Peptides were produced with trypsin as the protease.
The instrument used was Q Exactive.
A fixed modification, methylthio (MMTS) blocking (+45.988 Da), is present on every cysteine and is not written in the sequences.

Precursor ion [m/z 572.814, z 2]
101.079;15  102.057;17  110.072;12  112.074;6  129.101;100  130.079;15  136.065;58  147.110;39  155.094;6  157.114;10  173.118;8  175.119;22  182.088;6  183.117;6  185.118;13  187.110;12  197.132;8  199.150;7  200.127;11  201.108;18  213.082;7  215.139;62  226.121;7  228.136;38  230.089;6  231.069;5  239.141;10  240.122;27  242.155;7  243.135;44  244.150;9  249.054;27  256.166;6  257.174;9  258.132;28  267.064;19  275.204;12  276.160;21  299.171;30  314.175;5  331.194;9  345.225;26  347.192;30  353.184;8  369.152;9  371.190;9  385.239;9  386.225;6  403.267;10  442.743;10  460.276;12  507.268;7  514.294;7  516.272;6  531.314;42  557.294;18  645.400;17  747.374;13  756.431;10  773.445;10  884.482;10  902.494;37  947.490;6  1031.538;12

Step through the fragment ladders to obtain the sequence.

Precursor m/z = 572.814, charge = 2+, neutral mass = 1143.613 Da.

The y-ion series, read from the C-terminus, with a start of 19.018 (water plus a proton):
y1 147.110: +128.092 = K
y2 275.204: +128.094 = K
y3 403.267: +128.063 = Q
y5 645.400: +242.133 = possibly E + L/I, or K + N (order not shown)
y6 773.445: +128.045 = Q
y7 902.494: +129.049 = E
y8 1031.538: +129.044 = E
Interval from the last y ion to the full peptide (MH+): 113.08 = L/I

These steps get as far as LEEQ{242.133}QKK, leaving the gaps open. Any L could be I.

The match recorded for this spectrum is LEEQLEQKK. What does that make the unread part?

LE accounts for the 242.133 gap (calc. 242.127).
Peptide mass: 1143.614 Da (calculated).

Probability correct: 99%
Fragment assignments: 147.110 y1, 275.204 y2, 403.267 y3, 645.400 y5, 773.445 y6, 902.494 y7, 1031.538 y8, 516.272 y8^2, 243.135 b2, 129.101 y1-H2O, 514.294 y4-H2O, 756.431 y6-NH3, 884.482 y7-H2O, 442.743 y7-H2O^2, 507.268 y8-H2O^2, 215.139 a2, 353.184 internal EQL-H2O, 371.190 internal EQL, 102.057 imm. E